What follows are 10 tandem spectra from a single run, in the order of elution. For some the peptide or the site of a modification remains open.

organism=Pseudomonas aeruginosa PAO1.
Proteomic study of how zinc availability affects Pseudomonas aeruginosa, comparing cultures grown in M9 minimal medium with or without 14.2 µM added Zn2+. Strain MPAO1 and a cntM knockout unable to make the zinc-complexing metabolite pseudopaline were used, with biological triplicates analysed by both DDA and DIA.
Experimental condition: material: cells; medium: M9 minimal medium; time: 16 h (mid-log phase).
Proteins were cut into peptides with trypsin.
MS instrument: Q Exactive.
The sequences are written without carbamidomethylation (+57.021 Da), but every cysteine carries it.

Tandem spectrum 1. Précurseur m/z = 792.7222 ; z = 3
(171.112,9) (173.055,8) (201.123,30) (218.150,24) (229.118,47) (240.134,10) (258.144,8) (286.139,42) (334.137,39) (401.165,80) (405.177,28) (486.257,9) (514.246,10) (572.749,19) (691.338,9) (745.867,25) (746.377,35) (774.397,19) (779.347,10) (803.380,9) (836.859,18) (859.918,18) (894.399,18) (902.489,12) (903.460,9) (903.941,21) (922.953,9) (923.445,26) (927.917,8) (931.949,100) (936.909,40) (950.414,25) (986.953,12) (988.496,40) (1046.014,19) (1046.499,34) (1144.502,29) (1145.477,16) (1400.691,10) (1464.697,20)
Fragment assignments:
218.150	y2 +AK
774.397	y7
902.489	y8 +K
745.867	y13++
803.380	y14++ +D
859.918	y15++ +L
931.949	y17++ +GS
988.496	y18++ +L
1046.014	y19++ +D
173.055	b2 +GD
286.139	b3 +L
401.165	b4 +D
514.246	b5 +L
201.123	y2-NH3
258.144	a3
486.257	a5
171.112	int. LG
229.118	int. DL
Leading candidate: GDLDLGSLDSEEDKKAQEEVAK (prob. 90%)
Theoretical neutral mass: 2375.1340 Da
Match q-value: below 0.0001
Stretches of unproven order: G1-D2, G6-S7, S10-K14, A16-V20, A21-K22

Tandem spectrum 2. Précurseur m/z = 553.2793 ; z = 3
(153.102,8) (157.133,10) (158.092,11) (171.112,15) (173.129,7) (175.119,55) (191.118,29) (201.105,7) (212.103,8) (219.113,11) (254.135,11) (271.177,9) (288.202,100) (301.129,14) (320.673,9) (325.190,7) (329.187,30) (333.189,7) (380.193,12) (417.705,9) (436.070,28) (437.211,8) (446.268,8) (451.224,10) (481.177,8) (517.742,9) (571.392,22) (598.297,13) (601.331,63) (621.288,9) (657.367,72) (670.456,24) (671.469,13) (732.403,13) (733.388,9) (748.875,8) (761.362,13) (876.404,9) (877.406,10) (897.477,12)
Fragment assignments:
175.119	y1 +R
288.202	y2 +L
601.331	y5 +PTD
897.477	y8 +PAQ
219.113	b2 +FA
598.297	b5 +EIH
761.362	b6 +Y
158.092	y1-NH3
271.177	y2-NH3
191.118	a2
301.129	int. HY
380.193	int. EIH
Leading candidate: FAEIHYPAQPTDLR (prob. 90%)
Theoretical neutral mass: 1656.8260 Da
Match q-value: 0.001
Stretches of unproven order: F1-A2, E3-H5, P7-Q9, P10-D12

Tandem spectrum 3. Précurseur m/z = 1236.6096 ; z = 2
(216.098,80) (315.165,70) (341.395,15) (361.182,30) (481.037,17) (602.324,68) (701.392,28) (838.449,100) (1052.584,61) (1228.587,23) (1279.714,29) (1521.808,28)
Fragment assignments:
361.182	y3 +GER
602.324	y5 +LQ
701.392	y6 +V
838.449	y7 +H
1052.584	y9 +TI
1279.714	y12 +GAV
1521.808	y14 +NQ
216.098	b2 +SQ
315.165	b3 +V
Leading candidate: SQVFSTADDNQGAVTIHVLQGER (prob. 90%)
Theoretical neutral mass: 2471.2041 Da
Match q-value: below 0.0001
Stretches of unproven order: S1-Q2, F4-D9, N10-Q11, G12-V14, T15-I16, L19-Q20, G21-R23

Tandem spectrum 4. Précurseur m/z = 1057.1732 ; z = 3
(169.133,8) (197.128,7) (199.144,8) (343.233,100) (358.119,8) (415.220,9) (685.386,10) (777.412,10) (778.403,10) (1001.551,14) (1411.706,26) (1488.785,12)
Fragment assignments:
343.233	y3 +PVK
685.386	y7
199.144	b2 +VV
415.220	b4 +SE
169.133	int. VP-CO
197.128	int. VP
Leading candidate: VVSEITESNGSSSMASVCGASLALM[Oxidation]DAGVPVK (prob. 30%); alternatively VVSEITESNGSSSM[Oxidation]ASVCGASLALMDAGVPVK (prob. 25%)
Localization is not certain.

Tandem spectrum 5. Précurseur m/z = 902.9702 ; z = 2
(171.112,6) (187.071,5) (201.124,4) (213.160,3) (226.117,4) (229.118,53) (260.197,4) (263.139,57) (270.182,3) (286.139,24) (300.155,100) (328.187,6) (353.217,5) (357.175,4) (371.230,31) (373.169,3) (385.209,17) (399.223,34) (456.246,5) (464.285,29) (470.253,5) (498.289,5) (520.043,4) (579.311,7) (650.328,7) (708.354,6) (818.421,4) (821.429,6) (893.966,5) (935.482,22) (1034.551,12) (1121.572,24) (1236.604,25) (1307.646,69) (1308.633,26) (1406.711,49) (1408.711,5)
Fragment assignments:
260.197	y2 +LK
464.285	y4 +GF
579.311	y5 +D
708.354	y6 +E
821.429	y7 +L
935.482	y8 +N
1034.551	y9 +V
1121.572	y10 +S
1236.604	y11 +D
1307.646	y12 +A
1406.711	y13 +V
229.118	b2 +LD
300.155	b3 +A
399.223	b4 +V
498.289	b5 +V
201.124	a2
371.230	a4
893.966	precursor-H2O++
171.112	int. AV
187.071	int. DA
270.182	int. AVV
286.139	int. DAV
357.175	int. NLE
373.169	int. VADS
385.209	int. DAVV
456.246	int. VNLE
Leading candidate: LDAVVADSVNLEDGFLK (prob. 99%)
Theoretical neutral mass: 1803.9254 Da
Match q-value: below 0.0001
Stretches of unproven order: L1-D2, G14-F15, L16-K17

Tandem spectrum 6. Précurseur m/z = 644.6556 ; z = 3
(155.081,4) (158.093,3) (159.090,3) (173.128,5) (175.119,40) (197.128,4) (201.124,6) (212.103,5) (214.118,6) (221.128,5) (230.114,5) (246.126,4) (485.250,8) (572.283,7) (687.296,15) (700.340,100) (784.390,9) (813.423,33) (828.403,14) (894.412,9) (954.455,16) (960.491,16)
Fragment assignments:
175.119	y1 +R
485.250	y3 +YF
572.283	y4 +S
700.340	y6 +GA
813.423	y7 +L
960.491	y8 +F
687.296	b6
158.093	y1-NH3
954.455	b9-H2O
Leading candidate: ADKQDEIATFLGASYFR (prob. 90%)
Theoretical neutral mass: 1930.9425 Da
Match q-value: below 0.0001
Stretches of unproven order: A1-E6, I7-T9, G12-A13, Y15-F16

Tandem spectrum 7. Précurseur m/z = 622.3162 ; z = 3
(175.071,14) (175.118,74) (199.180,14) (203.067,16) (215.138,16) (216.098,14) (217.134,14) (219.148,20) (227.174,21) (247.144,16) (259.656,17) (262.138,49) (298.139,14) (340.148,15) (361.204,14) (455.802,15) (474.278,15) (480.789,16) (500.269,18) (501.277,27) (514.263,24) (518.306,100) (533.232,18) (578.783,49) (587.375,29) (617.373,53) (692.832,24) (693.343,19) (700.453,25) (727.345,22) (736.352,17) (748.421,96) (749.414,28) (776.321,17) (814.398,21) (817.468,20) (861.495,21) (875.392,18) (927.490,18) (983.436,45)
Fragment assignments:
175.118	y1 +R
518.306	y4 +PFV
259.656	y4++
617.373	y5 +V
748.421	y6 +M
861.495	y7 +I
776.321	b7
875.392	b8 +V
501.277	y4-NH3
216.098	a2
215.138	int. LT
219.148	int. FV-CO
247.144	int. FV
Leading candidate: NEM[Oxidation]GLTNVEIMVPFVR (prob. 90%)
Theoretical neutral mass: 1863.9223 Da
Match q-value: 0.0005
Stretches of unproven order: N1-N7, P13-V15

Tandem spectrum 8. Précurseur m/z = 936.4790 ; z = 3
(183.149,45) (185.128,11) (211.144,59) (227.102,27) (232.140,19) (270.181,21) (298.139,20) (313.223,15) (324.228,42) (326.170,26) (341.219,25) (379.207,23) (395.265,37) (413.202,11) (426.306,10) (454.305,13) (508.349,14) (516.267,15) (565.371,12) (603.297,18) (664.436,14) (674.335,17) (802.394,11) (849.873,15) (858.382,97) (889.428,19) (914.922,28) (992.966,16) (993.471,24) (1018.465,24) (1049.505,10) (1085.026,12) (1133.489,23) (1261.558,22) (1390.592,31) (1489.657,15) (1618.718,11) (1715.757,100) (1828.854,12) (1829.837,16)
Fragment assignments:
232.140	y2 +GR
379.207	y3 +F
516.267	y4 +H
603.297	y5 +S
674.335	y6 +A
802.394	y7 +Q
889.428	y8 +S
1018.465	y9 +E
1133.489	y10 +D
1261.558	y11 +Q
1390.592	y12 +E
1489.657	y13 +V
1618.718	y14 +E
1715.757	y15 +P
858.382	y15++
1828.854	y16 +L
914.922	y16++
992.966	y18++ +GV
1049.505	y19++ +L
1085.026	y20++ +A
413.202	b4
849.873	y15-NH3++
298.139	b3-H2O
183.149	int. LP-CO
185.128	int. LA
211.144	int. LP
227.102	int. PE
270.181	int. LGV
324.228	int. LPL
326.170	int. PEV
341.219	int. ALGV
395.265	int. PLLA
508.349	int. PLLAL
565.371	int. PLLALG
993.471	y18++ 13C
Leading candidate: DSLPLLALGVLPEVEQDESQASHFGR (prob. 99%)
Theoretical neutral mass: 2806.4137 Da
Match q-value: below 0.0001
Stretches of unproven order: D1-P4, G9-V10, G25-R26

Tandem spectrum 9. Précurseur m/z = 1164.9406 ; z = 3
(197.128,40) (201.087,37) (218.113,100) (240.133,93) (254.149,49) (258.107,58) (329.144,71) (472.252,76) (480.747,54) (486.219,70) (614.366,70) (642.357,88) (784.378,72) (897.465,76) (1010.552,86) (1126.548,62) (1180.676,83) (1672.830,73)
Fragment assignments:
218.113	y2 +AQ
486.219	b4
784.378	b8
897.465	b9 +L
1010.552	b10 +I
201.087	y2-NH3
197.128	int. PV
240.133	int. PAA
254.149	int. PVG
258.107	int. EQ
329.144	int. QEA
472.252	int. PVGFA
Leading candidate: IDEQLGAGLIGLPVGFAGIPAAIAGCSVEGLQEAAQ (prob. 60%)

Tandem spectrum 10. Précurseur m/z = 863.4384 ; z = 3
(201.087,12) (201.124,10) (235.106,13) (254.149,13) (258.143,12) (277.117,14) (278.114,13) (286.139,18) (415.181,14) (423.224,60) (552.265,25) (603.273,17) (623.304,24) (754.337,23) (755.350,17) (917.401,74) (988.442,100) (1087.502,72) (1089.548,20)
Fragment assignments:
423.224	y3 +FEK
552.265	y4 +E
623.304	y5 +A
754.337	y6 +M
917.401	y7 +Y
988.442	y8 +A
1087.502	y9 +V
1089.548	b11
258.143	y2-H2O
254.149	b3-H2O
603.273	b6-NH3
201.087	int. EA
201.124	int. SI
235.106	int. AY
277.117	int. EF
278.114	int. YN
286.139	int. GLD
415.181	int. DAVE
Leading candidate: ASIYNALGLDAVEALVAYMAEFEK (prob. 90%)
Theoretical neutral mass: 2587.2880 Da
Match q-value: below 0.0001
Stretches of unproven order: A1-A11, V12-L15, F22-K24